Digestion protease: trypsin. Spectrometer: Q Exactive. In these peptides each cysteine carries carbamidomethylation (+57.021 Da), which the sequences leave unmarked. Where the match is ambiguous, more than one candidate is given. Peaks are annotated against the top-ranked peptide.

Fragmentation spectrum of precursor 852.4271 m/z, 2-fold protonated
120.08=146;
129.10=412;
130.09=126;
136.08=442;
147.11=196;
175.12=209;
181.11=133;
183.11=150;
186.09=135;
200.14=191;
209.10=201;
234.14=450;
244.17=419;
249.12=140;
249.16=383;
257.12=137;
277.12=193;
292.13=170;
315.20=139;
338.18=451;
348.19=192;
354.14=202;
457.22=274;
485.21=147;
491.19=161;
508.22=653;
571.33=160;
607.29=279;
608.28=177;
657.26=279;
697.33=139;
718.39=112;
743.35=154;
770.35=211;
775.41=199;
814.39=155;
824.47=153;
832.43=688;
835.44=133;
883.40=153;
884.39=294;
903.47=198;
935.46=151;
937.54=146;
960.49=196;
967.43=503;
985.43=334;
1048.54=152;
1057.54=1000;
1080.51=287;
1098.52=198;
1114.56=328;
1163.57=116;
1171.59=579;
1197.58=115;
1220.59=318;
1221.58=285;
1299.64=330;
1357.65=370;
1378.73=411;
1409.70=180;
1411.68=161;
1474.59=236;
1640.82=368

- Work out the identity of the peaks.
  y1 at 147.11 | y2 at 244.17 | y3 at 315.20 | y7 at 718.39 | y8 at 775.41 | y9 at 832.43 | y10 at 903.47 | y11 at 960.49 | y12 at 1057.54 | y13 at 1114.56 | y14 at 1171.59 | y16 at 1299.64 | y1-H2O at 129.10 | y1-NH3 at 130.09 | a2 at 249.16 | int(GAG) at 186.09 | int(QGA) at 257.12 | F immonium at 120.08 | Y immonium at 136.08

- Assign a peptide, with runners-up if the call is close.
  1. LYQGAGGPGAGGFGAQAPK: 99%

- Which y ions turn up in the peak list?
  y1, y2, y3, y7, y8, y9, y10, y11, y12, y13, y14 and y16.

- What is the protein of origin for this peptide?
  Heat shock 70 kDa protein (HSP70, A0A5A4U680), residues 610 to 628; number of other genes with the same peptide: 4.

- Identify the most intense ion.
  mz=1057.54; ion=y12; description=the last 12 residues (PGAGGFGAQAPK), charge 1+